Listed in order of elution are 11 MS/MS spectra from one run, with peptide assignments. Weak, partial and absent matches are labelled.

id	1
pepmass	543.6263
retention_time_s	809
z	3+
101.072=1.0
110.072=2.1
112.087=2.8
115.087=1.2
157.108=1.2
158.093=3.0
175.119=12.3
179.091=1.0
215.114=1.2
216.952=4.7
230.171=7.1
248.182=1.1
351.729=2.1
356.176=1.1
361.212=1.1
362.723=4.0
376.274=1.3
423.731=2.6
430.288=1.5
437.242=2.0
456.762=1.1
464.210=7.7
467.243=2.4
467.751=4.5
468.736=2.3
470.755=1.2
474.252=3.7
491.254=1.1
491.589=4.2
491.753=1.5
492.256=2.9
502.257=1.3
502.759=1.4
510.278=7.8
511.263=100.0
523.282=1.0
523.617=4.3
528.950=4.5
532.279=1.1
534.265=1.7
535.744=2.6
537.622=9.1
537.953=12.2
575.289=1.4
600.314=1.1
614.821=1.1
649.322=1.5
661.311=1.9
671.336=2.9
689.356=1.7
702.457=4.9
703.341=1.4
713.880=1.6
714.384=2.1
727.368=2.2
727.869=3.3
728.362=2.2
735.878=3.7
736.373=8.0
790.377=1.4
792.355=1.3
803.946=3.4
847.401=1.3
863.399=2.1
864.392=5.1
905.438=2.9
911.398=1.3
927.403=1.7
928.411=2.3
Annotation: nothing assigned
Best match: not identified
Measured neutral mass: 1627.857 Da

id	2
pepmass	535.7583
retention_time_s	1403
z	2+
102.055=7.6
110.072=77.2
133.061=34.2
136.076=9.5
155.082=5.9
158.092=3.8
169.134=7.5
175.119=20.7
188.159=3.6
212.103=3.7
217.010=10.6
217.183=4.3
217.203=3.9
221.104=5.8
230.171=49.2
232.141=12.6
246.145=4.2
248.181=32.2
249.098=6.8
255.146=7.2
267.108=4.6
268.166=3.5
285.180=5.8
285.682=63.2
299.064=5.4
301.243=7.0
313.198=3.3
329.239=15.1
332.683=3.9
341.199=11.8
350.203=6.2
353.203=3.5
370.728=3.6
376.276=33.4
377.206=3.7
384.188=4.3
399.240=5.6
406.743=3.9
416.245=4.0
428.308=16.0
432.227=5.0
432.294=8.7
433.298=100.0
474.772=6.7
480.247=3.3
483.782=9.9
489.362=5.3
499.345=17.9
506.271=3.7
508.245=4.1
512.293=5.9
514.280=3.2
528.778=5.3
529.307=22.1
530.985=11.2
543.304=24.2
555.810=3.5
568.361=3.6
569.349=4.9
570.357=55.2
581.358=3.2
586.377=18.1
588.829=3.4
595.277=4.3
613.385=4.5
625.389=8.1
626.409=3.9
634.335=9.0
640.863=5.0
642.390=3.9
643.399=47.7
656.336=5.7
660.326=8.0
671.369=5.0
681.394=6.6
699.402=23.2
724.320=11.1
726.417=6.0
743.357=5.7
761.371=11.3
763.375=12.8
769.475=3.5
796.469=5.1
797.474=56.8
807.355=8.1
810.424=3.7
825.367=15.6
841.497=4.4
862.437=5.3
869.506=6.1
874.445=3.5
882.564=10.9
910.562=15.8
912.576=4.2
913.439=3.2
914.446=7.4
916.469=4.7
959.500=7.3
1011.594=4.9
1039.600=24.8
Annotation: 133.061 y1+, 246.145 y2+, 377.206 b1+, 508.245 b2+, 595.277 b3+, 724.320 b4+, 825.367 b5+, 660.326 b4-CH4SO+, 761.371 b5-CH4SO+, 807.355 b5-H2O+, 480.247 a2+, 102.055 imm E, 230.171 whole tag
Best match: [+229.1629]-M[+15.9949]MSETLN [moderate]
Measured neutral mass: 1069.502 Da

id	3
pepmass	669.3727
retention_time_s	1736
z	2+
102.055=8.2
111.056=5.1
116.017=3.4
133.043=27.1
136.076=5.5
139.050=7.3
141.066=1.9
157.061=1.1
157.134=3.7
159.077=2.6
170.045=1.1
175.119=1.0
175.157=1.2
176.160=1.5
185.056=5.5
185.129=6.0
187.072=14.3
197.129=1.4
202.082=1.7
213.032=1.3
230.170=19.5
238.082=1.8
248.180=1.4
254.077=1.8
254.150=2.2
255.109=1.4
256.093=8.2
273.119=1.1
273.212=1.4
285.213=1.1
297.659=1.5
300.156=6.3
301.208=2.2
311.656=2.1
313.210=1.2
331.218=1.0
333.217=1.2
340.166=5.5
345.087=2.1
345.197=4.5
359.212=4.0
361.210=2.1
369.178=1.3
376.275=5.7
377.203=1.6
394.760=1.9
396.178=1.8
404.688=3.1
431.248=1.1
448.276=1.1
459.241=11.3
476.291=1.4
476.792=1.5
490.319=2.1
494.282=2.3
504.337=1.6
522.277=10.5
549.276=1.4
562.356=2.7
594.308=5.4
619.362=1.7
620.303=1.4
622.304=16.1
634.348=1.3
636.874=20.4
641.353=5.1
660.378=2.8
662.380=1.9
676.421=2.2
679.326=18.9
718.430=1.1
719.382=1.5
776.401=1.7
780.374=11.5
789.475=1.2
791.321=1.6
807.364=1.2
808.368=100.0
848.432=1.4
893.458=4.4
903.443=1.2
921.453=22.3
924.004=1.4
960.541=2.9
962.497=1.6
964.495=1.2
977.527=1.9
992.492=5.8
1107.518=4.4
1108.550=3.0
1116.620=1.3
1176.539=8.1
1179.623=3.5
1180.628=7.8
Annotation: 376.275 y1+, 490.319 y2+, 619.362 y3+, 718.430 y4+, 789.475 y5+, 977.527 y7+, 361.210 b1+, 549.276 b3+, 620.303 b4+, 719.382 b5+, 848.432 b6+, 333.217 a1+, 102.055 imm E, 230.170 whole tag
Best match: [+229.1629]-MGMAVENK[+229.1629] [moderate]
Measured neutral mass: 1336.731 Da

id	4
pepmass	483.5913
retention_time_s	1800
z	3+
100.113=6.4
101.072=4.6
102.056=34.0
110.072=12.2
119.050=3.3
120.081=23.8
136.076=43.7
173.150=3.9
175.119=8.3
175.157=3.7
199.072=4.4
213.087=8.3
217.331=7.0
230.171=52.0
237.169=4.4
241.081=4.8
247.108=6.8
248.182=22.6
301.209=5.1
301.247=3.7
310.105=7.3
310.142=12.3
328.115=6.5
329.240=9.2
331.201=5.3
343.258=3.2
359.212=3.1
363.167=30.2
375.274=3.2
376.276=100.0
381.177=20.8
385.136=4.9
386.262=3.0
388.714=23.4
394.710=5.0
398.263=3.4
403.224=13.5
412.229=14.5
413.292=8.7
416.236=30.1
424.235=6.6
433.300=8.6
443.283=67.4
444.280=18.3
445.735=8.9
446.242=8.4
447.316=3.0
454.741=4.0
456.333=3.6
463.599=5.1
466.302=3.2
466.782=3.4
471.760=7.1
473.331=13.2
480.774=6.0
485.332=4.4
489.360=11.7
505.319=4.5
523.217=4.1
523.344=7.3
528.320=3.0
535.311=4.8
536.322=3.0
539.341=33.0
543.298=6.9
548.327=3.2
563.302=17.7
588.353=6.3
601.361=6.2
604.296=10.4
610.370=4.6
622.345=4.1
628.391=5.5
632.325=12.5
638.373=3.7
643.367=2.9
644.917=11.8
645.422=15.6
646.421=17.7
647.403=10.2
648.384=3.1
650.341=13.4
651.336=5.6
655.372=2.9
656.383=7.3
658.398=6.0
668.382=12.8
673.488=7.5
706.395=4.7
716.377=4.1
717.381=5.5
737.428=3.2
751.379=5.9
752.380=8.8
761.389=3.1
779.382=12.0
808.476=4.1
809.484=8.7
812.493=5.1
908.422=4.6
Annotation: 376.276 y1+, 539.341 y2+, 668.382 y3+, 301.209 b1+, 416.236 b2+, 563.302 b3+, 650.341 b4+, 779.382 b5+, 908.422 b6+, 632.325 b4-H2O+, 535.311 a3+, 622.345 a4+, 102.056 imm E, 120.081 imm F, 136.076 imm Y, 230.171 whole tag
Best match: [+229.1629]-ADFSEEYK[+229.1629] selected as M+2 [very strong]
Modifications: a TMT 6/10/11-plex tag on the N-terminus and a TMT 6/10/11-plex tag on K8 | Chemical formula: C60[13C]8H101N11[15N]2O21 | Share of listed intensity explained: 37% | Measured neutral mass: 1447.752 Da (M+2 peak)

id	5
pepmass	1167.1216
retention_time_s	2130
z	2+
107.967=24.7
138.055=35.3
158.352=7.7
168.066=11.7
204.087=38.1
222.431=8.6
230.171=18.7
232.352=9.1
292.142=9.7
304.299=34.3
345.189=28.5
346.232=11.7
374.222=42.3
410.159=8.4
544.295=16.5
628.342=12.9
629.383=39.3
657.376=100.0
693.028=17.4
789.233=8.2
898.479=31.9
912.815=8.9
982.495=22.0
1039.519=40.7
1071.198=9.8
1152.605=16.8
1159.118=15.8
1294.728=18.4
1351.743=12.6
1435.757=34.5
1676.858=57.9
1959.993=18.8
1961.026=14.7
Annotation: 345.189 y3+, 628.342 y6+, 982.495 y10+, 1039.519 y11+, 1152.605 y12+, 1435.757 y15+, 1676.858 y18+, 1959.993 y21+, 374.222 b2+, 544.295 b4+, 657.376 b5+, 898.479 b8+, 1294.728 b12+, 1351.743 b13+, 346.232 a2+, 629.383 a5+, 230.171 whole tag
Best match: [+229.1629]-GSP[+15.9949]GLP[+15.9949]GAP[+15.9949]GLIGPP[+15.9949]GSP[+15.9949]GIP[+15.9949]GR [very weak]
Measured neutral mass: 2332.229 Da

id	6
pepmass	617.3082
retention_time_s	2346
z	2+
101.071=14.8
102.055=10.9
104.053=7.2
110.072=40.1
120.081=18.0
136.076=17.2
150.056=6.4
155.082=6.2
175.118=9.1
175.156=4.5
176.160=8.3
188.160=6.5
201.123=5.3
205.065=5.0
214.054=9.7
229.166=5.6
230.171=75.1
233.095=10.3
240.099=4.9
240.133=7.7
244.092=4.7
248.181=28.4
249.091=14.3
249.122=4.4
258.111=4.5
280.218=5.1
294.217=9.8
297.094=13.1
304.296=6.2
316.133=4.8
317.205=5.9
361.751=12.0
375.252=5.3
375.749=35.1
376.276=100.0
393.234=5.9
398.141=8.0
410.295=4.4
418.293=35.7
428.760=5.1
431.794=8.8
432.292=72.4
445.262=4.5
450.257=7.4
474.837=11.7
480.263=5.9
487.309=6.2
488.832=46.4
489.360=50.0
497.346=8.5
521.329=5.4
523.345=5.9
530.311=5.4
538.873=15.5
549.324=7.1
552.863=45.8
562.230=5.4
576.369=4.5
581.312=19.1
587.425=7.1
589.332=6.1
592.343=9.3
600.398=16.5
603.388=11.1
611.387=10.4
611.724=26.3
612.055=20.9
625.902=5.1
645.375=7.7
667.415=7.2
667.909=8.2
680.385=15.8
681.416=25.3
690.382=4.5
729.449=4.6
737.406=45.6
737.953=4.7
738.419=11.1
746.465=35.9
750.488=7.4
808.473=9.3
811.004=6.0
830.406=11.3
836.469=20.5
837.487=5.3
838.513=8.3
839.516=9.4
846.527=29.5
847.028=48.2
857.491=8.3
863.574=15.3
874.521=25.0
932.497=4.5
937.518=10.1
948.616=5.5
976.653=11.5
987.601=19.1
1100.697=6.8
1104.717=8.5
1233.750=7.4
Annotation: 150.056 y1+, 297.094 y2+, 398.141 y3+, 317.205 b1+, 480.263 b2+, 581.312 b3+, 680.385 b4+, 737.406 b5+, 836.469 b6+, 937.518 b7+, 233.095 y2-CH4SO+, 808.473 a6+, 104.053 imm M, 136.076 imm Y, 230.171 whole tag
Best match: [+229.1629]-SYTVGVTM[+15.9949]M [moderate]; [+229.1629]-SYTVGVTMM[+15.9949] [very weak]
Too few site-determining ions to place the modification firmly.
Measured neutral mass: 1232.602 Da

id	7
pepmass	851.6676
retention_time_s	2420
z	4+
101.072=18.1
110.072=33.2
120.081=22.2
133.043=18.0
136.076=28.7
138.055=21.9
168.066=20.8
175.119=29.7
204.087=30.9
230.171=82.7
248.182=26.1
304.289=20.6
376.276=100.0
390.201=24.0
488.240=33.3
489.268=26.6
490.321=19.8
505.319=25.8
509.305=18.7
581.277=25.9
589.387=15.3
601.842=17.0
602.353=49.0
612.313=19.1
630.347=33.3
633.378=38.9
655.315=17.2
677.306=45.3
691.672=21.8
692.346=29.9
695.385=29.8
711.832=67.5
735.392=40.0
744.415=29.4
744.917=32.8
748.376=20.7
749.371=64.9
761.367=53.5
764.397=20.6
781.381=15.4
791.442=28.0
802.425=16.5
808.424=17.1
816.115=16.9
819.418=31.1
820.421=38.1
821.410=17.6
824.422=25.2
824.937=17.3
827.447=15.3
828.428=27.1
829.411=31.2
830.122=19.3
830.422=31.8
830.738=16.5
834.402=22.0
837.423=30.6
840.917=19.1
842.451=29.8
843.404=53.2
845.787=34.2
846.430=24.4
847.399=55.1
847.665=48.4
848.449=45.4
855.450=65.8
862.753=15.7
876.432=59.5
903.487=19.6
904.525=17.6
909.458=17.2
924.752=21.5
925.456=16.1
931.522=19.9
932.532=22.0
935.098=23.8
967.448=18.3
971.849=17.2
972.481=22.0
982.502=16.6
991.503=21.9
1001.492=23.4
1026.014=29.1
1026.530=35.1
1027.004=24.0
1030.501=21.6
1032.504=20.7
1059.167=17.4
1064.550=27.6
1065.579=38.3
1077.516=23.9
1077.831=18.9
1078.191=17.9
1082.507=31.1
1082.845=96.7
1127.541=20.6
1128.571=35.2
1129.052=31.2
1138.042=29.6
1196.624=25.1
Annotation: 376.276 y1+, 505.319 y2+, 633.378 y3+, 827.447 y9++, 1026.014 y12++, 1138.042 y14++, 843.404 y17+++, 390.201 b1+, 489.268 b2+, 602.353 b3+, 819.418 b5+, 876.432 b6+, 1030.501 b8+, 1129.052 y14-H2O++, 847.399 p-NH3++++, 101.072 imm Q, 133.043 imm C(cam), 136.076 imm Y, 230.171 whole tag
Best match: [+229.1629]-C[+57.0215]VIC[+57.0215]GGPGVSDAYYC[+57.0215]K[+229.1629]EC[+57.0215]TIQEK[+229.1629], carrying a sodium ion in place of a proton (+21.982 Da) at an undetermined site [strong]
Measured neutral mass: 3402.641 Da

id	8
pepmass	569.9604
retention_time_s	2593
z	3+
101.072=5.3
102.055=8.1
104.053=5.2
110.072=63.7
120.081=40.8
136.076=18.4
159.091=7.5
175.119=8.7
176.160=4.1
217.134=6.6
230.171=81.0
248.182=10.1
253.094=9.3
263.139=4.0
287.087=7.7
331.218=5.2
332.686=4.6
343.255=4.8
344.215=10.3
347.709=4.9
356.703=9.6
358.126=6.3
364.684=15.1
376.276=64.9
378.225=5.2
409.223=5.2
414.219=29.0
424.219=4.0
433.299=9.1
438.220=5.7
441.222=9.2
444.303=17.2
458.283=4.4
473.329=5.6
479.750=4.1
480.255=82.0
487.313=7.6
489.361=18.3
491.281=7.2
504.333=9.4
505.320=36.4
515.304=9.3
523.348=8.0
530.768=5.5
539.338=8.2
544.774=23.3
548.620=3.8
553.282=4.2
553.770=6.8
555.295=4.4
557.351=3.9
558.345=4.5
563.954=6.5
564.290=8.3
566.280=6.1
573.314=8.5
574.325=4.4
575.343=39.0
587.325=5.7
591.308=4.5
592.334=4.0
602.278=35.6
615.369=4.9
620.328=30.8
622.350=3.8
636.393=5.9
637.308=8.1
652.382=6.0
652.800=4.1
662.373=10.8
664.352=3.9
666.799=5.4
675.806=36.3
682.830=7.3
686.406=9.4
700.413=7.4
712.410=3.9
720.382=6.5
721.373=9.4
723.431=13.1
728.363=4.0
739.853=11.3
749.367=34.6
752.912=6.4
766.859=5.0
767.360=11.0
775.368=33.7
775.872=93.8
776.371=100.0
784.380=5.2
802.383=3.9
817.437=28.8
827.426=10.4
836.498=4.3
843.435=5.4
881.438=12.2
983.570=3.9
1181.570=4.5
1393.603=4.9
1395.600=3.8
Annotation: 376.276 y1+, 505.320 y2+, 480.255 y6++, 544.774 y7++, 682.830 y9++, 344.215 b1+, 491.281 b2+, 620.328 b3+, 749.367 b4+, 487.313 y2-H2O+, 592.334 a3+, 721.373 a4+, 563.954 p-H2O+++, 564.290 p-NH3+++, 102.055 imm E, 120.081 imm F, 230.171 whole tag
Best match: [+229.1629]-NFEEVAFDEK[+229.1629] with a sodium ion in place of a proton (+21.982 Da) (unlocalised) [strong]
Measured neutral mass: 1706.859 Da

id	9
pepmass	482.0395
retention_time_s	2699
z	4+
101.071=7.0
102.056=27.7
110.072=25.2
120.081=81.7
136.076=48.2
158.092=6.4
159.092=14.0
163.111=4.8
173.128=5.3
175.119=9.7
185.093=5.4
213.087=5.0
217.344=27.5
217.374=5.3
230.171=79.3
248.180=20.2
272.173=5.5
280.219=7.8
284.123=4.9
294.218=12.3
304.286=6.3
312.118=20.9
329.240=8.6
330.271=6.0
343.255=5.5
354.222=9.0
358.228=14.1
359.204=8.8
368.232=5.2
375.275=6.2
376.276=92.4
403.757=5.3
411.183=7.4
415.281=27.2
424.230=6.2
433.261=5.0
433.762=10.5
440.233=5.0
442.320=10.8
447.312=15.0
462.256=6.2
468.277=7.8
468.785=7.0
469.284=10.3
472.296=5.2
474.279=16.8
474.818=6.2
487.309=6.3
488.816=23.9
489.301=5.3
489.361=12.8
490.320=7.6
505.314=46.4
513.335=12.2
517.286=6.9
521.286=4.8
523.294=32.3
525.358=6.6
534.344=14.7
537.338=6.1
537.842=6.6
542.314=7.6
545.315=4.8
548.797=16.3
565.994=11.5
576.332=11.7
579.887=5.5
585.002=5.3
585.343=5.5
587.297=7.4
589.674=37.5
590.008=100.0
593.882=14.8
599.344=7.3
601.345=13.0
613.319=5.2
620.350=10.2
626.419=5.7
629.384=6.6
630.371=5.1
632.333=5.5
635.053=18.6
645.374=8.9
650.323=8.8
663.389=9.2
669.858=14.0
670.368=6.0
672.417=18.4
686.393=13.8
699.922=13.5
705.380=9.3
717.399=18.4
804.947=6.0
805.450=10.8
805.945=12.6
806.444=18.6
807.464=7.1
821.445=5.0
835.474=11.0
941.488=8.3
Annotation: nothing assigned
Best match: none found
Measured neutral mass: 1924.129 Da

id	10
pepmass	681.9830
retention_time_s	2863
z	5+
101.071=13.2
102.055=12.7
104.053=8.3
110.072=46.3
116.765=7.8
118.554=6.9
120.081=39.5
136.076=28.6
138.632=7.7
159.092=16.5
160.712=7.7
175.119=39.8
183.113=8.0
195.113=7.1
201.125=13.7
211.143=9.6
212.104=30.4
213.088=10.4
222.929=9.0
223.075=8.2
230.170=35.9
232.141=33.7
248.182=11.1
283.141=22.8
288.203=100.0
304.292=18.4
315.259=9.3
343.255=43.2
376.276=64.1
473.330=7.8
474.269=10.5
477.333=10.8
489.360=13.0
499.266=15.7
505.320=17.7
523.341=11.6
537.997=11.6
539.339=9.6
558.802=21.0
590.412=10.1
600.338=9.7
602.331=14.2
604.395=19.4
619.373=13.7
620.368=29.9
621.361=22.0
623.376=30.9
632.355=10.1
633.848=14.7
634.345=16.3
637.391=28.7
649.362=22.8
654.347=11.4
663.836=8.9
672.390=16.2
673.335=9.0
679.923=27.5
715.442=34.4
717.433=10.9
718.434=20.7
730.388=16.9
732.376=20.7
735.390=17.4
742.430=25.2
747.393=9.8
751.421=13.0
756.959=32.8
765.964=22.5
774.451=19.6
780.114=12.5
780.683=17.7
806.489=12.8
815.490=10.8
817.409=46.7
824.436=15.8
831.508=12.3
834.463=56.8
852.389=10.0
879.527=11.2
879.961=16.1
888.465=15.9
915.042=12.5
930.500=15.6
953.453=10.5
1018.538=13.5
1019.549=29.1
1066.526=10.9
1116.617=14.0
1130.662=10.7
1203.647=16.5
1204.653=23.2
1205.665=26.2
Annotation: 175.119 y1+, 288.203 y2+, 474.269 y4+, 602.331 y5+, 730.388 y6+, 817.409 y7+, 930.500 y8+, 663.836 y12++, 732.376 y13++, 824.436 y15++, 888.465 y16++, 343.255 b1+, 623.376 b7++, 679.923 b8++, 715.442 b9++, 765.964 b10++, 815.490 b11++, 879.527 b12++, 915.042 b13++, 780.114 b18+++, 879.961 y16-NH3++, 756.959 b10-H2O++, 806.489 b11-H2O++, 315.259 a1+, 101.071 imm Q, 102.055 imm E, 110.072 imm H, 230.170 whole tag
Best match: [+229.1629]-LSK[+229.1629]EETVLATVQALHTASHLSQQADLR selected as M+1 [very strong]
Modifications: a TMT 6/10/11-plex tag on the N-terminus and a TMT 6/10/11-plex tag on K3 | Chemical formula: C142[13C]8H252N40[15N]2O47 | Share of listed intensity explained: 39% | Measured neutral mass: 3404.879 Da (M+1 peak)

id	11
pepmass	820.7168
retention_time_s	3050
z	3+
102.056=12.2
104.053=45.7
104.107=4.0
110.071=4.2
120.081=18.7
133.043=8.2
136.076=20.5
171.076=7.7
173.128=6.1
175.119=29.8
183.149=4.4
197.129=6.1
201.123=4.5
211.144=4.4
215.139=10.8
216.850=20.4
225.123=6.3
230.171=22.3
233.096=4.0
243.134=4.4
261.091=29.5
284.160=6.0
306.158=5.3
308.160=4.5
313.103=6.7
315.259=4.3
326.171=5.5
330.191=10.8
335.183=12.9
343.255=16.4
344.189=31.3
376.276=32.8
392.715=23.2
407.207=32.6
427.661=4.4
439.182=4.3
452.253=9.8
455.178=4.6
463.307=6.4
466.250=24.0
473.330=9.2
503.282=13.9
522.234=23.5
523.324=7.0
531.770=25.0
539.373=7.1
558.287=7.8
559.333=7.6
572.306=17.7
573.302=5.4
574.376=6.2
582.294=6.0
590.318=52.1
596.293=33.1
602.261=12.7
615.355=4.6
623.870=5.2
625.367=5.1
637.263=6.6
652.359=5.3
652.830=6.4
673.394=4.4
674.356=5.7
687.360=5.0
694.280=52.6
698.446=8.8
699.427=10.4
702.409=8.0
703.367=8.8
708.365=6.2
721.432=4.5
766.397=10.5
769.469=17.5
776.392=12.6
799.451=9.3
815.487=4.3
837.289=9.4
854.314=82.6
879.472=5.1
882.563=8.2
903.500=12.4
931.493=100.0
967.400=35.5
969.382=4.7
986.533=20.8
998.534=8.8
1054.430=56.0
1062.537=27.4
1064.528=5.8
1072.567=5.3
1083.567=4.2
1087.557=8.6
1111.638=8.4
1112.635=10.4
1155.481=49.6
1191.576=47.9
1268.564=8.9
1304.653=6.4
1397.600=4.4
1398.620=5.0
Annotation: 175.119 y1+, 306.158 y2+, 407.207 y3+, 522.234 y4+, 637.263 y5+, 694.280 y6+, 854.314 y7+, 427.661 y7++, 967.400 y8+, 1054.430 y9+, 1155.481 y10+, 1268.564 y11+, 1397.600 y12+, 343.255 b1+, 503.282 b2+, 590.318 b3+, 931.493 b6+, 1062.537 b7+, 1191.576 b8+, 1304.653 b9+, 837.289 y7-NH3+, 572.306 b3-H2O+, 315.259 a1+, 903.500 a6+, 173.128 int. SL-CO, 197.129 int. LT-H2O, 201.123 int. SL, 215.139 int. LT, 225.123 int. EL-H2O, 233.096 int. TM, 243.134 int. EL, 261.091 int. ME, 602.261 int. PPFME, 102.056 imm E, 104.053 imm M, 120.081 imm F, 133.043 imm C(cam), 230.171 whole tag
Best match: [+229.1629]-IC[+57.0215]SPPFMELTSLC[+57.0215]GDDTMR selected as M+1 [very strong]
Modifications: a TMT 6/10/11-plex tag on the N-terminus, carbamidomethylation on C2 and carbamidomethylation on C13 | Chemical formula: C100[13C]4H168N25[15N]O34S4 | Share of listed intensity explained: 60% | Measured neutral mass: 2459.129 Da (M+1 peak)

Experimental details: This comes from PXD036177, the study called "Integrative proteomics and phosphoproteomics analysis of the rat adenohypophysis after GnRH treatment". The sample was taken from Rattus norvegicus. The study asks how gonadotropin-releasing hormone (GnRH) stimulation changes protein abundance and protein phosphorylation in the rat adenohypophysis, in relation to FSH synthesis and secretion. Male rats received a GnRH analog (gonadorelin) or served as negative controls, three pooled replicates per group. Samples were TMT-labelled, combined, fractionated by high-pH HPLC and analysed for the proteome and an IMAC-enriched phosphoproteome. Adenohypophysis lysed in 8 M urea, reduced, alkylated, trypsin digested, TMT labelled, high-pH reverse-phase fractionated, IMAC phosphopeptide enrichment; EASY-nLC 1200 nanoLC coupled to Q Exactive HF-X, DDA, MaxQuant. Sample details: material: adenohypophysis; multiplexed conditions: negative control and GnRH (gonadorelin) treated. Protease used: trypsin. Peptide fragmentation: HCD.